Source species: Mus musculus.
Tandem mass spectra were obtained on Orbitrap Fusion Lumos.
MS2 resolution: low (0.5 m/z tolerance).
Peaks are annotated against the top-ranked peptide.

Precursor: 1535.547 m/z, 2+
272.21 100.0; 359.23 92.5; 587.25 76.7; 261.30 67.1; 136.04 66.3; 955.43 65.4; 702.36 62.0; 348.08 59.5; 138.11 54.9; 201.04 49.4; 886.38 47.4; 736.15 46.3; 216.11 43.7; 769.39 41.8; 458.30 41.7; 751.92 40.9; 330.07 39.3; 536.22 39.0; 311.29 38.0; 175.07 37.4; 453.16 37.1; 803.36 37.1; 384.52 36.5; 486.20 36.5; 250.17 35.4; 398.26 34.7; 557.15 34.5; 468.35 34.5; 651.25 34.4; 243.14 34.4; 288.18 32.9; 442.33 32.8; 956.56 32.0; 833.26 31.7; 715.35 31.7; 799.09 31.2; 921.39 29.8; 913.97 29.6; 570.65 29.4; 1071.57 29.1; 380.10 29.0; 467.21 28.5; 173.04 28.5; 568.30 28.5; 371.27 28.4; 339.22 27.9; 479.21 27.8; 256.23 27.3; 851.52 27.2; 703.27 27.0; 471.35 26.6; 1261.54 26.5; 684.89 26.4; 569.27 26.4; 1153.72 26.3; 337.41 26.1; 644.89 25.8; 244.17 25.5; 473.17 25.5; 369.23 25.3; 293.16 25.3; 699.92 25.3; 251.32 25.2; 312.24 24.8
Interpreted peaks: none
What it could be: none found
Precursor neutral mass: 3069.079 Da